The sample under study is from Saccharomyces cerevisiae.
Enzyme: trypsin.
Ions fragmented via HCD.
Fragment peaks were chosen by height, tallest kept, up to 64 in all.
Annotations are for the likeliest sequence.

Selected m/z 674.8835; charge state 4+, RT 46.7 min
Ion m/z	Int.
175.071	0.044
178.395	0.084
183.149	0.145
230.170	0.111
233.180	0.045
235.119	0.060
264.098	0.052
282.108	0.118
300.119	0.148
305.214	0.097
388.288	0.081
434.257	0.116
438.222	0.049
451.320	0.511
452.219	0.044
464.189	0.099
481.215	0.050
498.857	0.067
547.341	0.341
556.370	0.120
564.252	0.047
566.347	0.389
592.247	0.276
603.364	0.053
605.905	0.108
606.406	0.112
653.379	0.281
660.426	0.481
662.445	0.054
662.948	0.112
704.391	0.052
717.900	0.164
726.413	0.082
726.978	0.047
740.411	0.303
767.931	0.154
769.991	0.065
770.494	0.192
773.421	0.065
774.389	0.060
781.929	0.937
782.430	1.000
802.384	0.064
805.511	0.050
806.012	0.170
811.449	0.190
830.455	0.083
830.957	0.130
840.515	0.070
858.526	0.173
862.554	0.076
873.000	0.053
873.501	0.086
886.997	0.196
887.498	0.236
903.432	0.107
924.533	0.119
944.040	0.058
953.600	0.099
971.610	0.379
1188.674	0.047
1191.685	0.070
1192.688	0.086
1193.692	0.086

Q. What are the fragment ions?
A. 451.320 = y1, 566.347 = y2, 653.379 = y3, 740.411 = y4, 811.449 = y5, 924.533 = y6, 434.257 = b1, 547.341 = b2, 660.426 = b3, 858.526 = b5, 971.610 = b6, 603.364 = b8²⁺, 717.900 = b10²⁺, 781.929 = b11²⁺, 830.455 = b12²⁺, 886.997 = b13²⁺, 840.515 = b5-H2O, 953.600 = b6-H2O, 773.421 = b11-NH3²⁺, 175.071 = internal-SS, 235.119 = internal-PH, 464.189 = internal-PHND, 592.247 = internal-PHNDQ, 305.214 = intact tag, 782.430 = b11²⁺ iso1, 830.957 = b12²⁺ iso1, 887.498 = b13²⁺ iso1

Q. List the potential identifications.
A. (tmtpro)-EILPTIPHNDQPILASSDK(tmtpro) (confidence 0.99)

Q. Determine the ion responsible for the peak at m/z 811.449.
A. m/z 811.449: y5, the last 5 residues (ASSDK), charge 1+.

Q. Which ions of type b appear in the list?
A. b1, b2, b3, b5, b6, b8, b10, b11, b12 and b13.

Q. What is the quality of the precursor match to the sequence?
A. The computed m/z is 674.8833; the error is therefore +0.3 ppm.